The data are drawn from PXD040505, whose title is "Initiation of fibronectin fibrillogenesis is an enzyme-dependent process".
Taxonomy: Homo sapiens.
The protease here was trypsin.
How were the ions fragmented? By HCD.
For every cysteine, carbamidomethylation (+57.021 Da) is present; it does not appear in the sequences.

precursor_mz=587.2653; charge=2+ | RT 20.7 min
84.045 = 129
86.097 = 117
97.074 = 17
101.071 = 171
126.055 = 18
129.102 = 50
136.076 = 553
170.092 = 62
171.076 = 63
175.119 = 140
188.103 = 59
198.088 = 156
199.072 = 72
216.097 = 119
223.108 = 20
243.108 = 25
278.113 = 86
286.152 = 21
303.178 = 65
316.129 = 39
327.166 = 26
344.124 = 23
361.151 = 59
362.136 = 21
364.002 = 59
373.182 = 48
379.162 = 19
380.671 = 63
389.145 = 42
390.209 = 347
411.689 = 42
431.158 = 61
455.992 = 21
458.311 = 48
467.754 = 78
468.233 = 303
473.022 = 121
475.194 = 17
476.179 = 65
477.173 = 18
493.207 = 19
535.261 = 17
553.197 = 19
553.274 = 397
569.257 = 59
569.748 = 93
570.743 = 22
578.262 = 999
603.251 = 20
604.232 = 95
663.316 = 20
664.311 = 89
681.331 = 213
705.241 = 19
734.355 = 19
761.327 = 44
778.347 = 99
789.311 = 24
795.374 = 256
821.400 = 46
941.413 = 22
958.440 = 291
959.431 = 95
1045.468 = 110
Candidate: QSYNQYSQR
Confidence: very high, 99%
Next best: none
Modified residues: none
Monoisotopic mass: 1172.5210 Da
Mass error: -4.3 ppm
Explained intensity: 74%
Cleavages seen: 8 of 8
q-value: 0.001
From protein: Fibronectin (FN1, P02751)
Organism: Homo sapiens
Identified fragments:
84.045 → imm(Q-NH3)
101.071 → a1+
136.076 → imm(Y)
175.119 → y1+
188.103 → a2+
198.088 → b2-H2O+
199.072 → b2-NH3+
216.097 → b2+
243.108 → int. NQ
278.113 → int. YN
286.152 → y2-NH3+
303.178 → y2+
361.151 → b3-H2O+
362.136 → b3-NH3+
373.182 → y3-NH3+
379.162 → b3+
390.209 → y3+
475.194 → b4-H2O+
476.179 → b4-NH3+
493.207 → b4+
535.261 → y4-H2O+
553.274 → y4+
578.262 → precursor-H2O++
603.251 → b5-H2O+
604.232 → b5-NH3+
663.316 → y5-H2O+
664.311 → y5-NH3+
681.331 → y5+
778.347 → y6-NH3+
795.374 → y6+
941.413 → y7-NH3+
958.440 → y7+
1045.468 → y8+